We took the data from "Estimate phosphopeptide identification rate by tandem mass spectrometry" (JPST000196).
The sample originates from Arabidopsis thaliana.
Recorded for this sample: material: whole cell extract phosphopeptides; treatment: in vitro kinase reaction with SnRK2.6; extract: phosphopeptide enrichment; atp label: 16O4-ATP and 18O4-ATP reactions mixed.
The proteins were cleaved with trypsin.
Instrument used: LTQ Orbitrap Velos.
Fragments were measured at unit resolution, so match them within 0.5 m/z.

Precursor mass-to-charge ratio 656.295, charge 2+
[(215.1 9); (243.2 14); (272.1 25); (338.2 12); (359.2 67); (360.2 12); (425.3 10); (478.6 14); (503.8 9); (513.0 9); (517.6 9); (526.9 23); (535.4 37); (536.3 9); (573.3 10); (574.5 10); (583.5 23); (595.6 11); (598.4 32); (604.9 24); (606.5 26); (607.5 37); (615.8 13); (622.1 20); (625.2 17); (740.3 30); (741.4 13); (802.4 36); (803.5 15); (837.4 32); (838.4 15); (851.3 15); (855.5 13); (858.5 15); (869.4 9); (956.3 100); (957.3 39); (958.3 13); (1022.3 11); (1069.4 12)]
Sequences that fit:
1) ELISEDS[Phospho]VSPR | 90%
2) ELISEDSVS[Phospho]PR | 10%
Positional isomers that this scan does not fully resolve.
Theoretical neutral mass: 1310.5755 Da
Share of listed intensity explained: 58%
Backbone bonds with an ion: 7 of 10
Peak labels (top candidate): 272.1 -> y(2)+ +PR; 359.2 -> y(3)+ +S; 625.2 -> y(5)+ +S[Phospho]V; 740.3 -> y(6)+ +D; 869.4 -> y(7)+ +E; 956.3 -> y(8)+ +S; 478.6 -> y(8)++; 1069.4 -> y(9)+ +I; 535.4 -> y(9)++; 243.2 -> b(2)+ +EL; 851.3 -> y(7)-H2O+; 858.5 -> y(8)-H3PO4+; 338.2 -> b(3)-H2O+; 855.5 -> b(8)-H3PO4+; 215.1 -> a(2)+; 607.5 -> parent-H3PO4++; 360.2 -> y(3)+ iso1; 741.4 -> y(6)+ iso1; 957.3 -> y(8)+ iso1